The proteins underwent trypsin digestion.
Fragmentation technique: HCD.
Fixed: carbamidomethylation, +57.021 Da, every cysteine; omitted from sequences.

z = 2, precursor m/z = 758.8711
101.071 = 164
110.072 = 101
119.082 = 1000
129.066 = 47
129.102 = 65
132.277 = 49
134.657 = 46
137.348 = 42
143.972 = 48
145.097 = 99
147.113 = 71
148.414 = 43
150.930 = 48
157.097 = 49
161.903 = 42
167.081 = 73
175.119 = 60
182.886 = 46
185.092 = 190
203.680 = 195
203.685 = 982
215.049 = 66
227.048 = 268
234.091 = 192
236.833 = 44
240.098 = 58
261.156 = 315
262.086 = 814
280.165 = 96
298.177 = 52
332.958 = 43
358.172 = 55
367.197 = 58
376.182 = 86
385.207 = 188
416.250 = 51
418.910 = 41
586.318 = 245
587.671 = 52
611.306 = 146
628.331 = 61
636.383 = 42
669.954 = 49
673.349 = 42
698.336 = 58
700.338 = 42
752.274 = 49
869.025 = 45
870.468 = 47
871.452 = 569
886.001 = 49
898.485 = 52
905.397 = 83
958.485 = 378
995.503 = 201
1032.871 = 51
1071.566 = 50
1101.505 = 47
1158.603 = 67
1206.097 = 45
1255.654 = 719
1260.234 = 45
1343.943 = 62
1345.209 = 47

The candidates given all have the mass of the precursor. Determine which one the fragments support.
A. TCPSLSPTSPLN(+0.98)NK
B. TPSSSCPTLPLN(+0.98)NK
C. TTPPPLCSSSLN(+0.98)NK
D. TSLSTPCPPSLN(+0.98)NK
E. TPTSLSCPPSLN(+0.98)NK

A, that is, TCPSLSPTSPLN(+0.98)NK.

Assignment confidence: 0.95
Ions assigned: y1-H2O at 129.102 | y1 at 147.113 | a2 at 234.091 | y2 at 261.156 | b2 at 262.086 | int PSL-H2O at 280.165 | int PSL at 298.177 | y3-H2O at 358.172 | y3 at 376.182 | int PSLS at 385.207 | y5 at 586.318 | int PTSPLN(+0.98) at 611.306 | y12(2+) at 628.331 | y6 at 673.349 | y8 at 871.452 | y9 at 958.485 | y10 at 1071.566 | y11 at 1158.603 | y12 at 1255.654